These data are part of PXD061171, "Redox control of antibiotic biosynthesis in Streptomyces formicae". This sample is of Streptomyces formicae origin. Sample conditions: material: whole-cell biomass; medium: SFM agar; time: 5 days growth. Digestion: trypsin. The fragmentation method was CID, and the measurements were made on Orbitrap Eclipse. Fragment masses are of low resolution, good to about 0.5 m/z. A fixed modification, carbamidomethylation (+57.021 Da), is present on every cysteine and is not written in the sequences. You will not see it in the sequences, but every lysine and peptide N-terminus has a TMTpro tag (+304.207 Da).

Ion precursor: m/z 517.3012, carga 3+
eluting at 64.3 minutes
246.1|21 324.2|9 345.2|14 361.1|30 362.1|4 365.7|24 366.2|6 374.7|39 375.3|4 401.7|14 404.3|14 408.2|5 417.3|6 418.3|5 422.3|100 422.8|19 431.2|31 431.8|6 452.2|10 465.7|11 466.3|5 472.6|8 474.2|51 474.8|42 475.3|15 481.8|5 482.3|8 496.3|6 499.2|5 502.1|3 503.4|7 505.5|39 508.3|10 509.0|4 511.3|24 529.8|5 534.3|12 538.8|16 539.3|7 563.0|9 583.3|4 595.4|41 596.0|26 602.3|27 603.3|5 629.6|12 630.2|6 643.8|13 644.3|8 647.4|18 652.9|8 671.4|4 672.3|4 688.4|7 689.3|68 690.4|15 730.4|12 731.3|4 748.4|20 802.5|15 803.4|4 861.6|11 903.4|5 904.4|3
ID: TQLTLSQIDAR
Confidence: confident
Molecular formula: C60[13C]7H117N17[15N]2O22; Backbone bonds with an ion: 9 of 10; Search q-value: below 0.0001; Neutral mass: 1548.882 Da; Order not fixed by the main ion series: T1-Q2
Ion assignments:
246.1,y2
361.1,y3
474.2,y4
602.3,y5
689.3,y6
345.2,y6++
802.5,y7
401.7,y7++
903.4,y8
452.2,y8++
509.0,y9++
534.3,b2
647.4,b3
748.4,b4
374.7,b4++
861.6,b5
431.2,b5++
474.8,b6++
538.8,b7++
595.4,b8++
652.9,b9++
688.4,b10++
730.4,b4-H2O
422.3,b5-H2O++
529.8,b7-H2O++
643.8,b9-H2O++
511.3,p-H2O+++
362.1,y3 isotope
603.3,y5 isotope
690.4,y6 isotope
803.4,y7 isotope
904.4,y8 isotope